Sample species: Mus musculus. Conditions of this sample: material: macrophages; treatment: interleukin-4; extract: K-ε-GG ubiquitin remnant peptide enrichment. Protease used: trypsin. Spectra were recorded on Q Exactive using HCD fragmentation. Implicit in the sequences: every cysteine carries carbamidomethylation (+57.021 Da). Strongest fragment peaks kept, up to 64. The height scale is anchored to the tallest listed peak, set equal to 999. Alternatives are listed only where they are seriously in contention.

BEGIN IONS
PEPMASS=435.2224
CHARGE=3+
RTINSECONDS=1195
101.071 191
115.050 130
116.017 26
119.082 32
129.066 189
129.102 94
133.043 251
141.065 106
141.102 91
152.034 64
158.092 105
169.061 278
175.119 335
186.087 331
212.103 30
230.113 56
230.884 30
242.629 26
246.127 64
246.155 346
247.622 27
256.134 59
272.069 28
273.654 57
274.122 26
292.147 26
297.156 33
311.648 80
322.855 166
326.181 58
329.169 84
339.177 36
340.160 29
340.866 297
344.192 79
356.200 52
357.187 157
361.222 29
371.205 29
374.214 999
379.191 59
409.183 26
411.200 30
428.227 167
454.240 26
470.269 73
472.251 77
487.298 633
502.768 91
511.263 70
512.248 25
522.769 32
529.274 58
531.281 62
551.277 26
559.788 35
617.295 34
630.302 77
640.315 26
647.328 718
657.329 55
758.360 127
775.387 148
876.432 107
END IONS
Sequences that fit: {"GQK[+114.0429]TQCLQAR": "99%"}
Modified residues: a diglycine remnant of ubiquitin on K3
Chemical formula: C51H90N20O18S
Calculated mass: 1302.6463 Da
Precursor mass error: -0.7 ppm
Matched intensity: 75%
From protein: Hexokinase-3 (Hk3, Q3TRM8)
Taxon: Mus musculus
Measured neutral mass: 1302.645 Da
Residues whose order the peaks leave open: G1-Q2
What each peak is:
374.214  y(3)
647.328  y(5)
487.298  y(4)
246.155  y(2)
175.119  y(1)
186.087  b(2)
169.061  b(2)-NH3
133.043  immonium C(cam)
101.071  immonium Q
428.227  b(3)
357.187  y(3)-NH3
775.387  y(6)
758.360  y(6)-NH3
876.432  y(7)
158.092  a(2)
329.169  b(5)++
344.192  internal-K[+114.0429]T
630.302  y(5)-NH3
472.251  internal-QK[+114.0429]T
470.269  y(4)-NH3
511.263  b(4)-H2O
246.127  internal-CL-CO
256.134  b(4)-H2O++
326.181  internal-K[+114.0429]T-H2O
529.274  b(4)
230.113  internal-TQ
657.329  b(5)
559.788  y(8)++
411.200  b(3)-NH3
212.103  internal-TQ-H2O
371.205  internal-QK[+114.0429]
454.240  internal-QK[+114.0429]T-H2O
551.277  y(8)-NH3++
409.183  b(6)++
274.122  internal-CL
512.248  b(4)-NH3